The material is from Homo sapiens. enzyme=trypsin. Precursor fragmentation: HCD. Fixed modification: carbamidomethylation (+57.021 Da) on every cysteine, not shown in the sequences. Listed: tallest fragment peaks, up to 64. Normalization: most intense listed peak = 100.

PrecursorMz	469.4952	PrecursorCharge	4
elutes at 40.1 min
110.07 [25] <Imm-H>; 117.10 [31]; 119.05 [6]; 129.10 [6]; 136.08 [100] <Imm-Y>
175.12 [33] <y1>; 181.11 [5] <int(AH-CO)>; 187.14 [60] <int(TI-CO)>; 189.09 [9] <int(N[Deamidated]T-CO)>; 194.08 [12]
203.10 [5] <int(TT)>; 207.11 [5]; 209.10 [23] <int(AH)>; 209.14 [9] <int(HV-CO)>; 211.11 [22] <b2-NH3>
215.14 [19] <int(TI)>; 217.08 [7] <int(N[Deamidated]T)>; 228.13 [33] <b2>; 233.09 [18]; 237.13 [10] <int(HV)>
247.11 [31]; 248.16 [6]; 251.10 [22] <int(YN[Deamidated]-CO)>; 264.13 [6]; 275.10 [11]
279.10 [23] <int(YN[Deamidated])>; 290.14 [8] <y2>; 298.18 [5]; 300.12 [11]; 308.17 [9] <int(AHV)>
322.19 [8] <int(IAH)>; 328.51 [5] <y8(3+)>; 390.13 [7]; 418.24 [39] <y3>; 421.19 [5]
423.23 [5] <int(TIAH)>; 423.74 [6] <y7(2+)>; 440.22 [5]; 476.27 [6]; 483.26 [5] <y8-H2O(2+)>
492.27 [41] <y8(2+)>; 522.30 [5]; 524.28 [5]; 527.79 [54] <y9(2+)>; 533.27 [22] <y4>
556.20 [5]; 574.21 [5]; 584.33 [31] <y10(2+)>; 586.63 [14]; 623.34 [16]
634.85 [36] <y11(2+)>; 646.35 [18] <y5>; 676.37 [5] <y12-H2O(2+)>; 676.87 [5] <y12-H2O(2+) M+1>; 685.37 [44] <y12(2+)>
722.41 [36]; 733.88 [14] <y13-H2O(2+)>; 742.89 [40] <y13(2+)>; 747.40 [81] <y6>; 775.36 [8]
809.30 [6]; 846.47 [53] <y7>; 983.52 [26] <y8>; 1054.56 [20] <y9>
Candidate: VQYN[Deamidated]TTIAHVTLDKDR
Reliability: firm, 99%
Runners-up: none in contention
Elemental formula: C81H131N23O28; Calculated mass: 1873.9534 Da; Intensity explained: 78%; Backbone bonds with an ion: 14 of 15; Protein: FAD-dependent oxidoreductase domain-containing protein 2 (FOXRED2, Q8IWF2); Protein positions: 140-155; Species: Homo sapiens; Measured neutral mass: 1873.952 Da; Residues the ladder does not order: V1-Q2